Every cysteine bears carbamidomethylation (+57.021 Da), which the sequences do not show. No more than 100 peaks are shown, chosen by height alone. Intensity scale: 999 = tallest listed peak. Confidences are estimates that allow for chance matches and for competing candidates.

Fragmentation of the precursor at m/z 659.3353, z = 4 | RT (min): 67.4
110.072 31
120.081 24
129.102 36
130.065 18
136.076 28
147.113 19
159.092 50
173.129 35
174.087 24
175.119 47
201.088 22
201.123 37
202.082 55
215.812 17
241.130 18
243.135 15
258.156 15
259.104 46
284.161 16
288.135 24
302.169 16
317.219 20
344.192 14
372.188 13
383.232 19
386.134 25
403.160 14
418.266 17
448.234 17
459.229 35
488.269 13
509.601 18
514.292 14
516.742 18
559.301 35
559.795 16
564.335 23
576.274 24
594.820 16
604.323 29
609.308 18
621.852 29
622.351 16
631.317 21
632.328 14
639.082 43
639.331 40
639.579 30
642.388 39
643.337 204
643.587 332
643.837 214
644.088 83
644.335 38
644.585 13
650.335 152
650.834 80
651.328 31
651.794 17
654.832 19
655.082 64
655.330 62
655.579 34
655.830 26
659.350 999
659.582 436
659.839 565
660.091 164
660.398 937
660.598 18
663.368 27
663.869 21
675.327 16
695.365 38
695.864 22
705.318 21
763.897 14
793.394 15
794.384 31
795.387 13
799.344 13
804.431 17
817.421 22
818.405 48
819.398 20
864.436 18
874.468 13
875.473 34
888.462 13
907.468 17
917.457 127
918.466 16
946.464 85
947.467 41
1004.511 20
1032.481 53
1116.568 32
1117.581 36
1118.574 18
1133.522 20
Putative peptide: TRPEFYLNSHM[Oxidation]DQQGVISAIRR, probability 0.99
Modifications: oxidation on M11
Chemical formula: C113H180N36O35S
Monoisotopic mass: 2633.3133 Da
Intensity explained: 23%
Backbone bonds with an ion: 9 of 21
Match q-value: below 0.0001
From protein: Collagen alpha-3(VI) chain (Col6a3, E9PWQ3)
Protein's organism: Mus musculus
Measured neutral mass: 2633.312 Da
Stretches of unproven order: T1-R2, P3-F5, N8-S9, Q13-R21
Peak labels: 110.072 is Imm-H; 120.081 is Imm-F; 136.076 is Imm-Y; 175.119 is y1; 241.130 is b2-NH3; 258.156 is b2; 509.601 is y13^3+; 564.335 is y10^2+; 621.852 is y11^2+; 622.351 is y11^2+ isotope; 631.317 is b5; 643.337 is prec-CH4SO^4+; 643.587 is prec-CH4SO^4+ isotope; 643.837 is prec-CH4SO^4+ 2nd isotope; 644.088 is prec-CH4SO^4+ 3rd isotope; 654.832 is prec-H2O^4+; 655.082 is prec-NH3^4+; 655.330 is prec-NH3^4+ isotope; 655.579 is prec-NH3^4+ 2nd isotope; 655.830 is prec-NH3^4+ 3rd isotope; 663.368 is y12-CH4SO^2+; 663.869 is y12-CH4SO^2+ isotope; 695.365 is y12^2+; 695.864 is y12^2+ isotope; 763.897 is y13^2+; 794.384 is b6; 795.387 is b6 isotope; 864.436 is y15^2+; 907.468 is b7
Apparently also in the isolation window: WTDPTDGVICR, charge 2, m/z 660.31; its peaks: 288.135 is b2; 403.160 is b3; 448.234 is y3; 604.323 is y5; 917.457 is y8; 1032.481 is y9; 1133.522 is y10

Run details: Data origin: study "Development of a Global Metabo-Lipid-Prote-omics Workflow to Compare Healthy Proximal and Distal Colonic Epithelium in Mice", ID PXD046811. The analysed material came from Mus musculus. Sample conditions: genotype: wild type; health: healthy. Proteolysis: trypsin. Fragmentation: HCD; instrument: Q Exactive HF-X.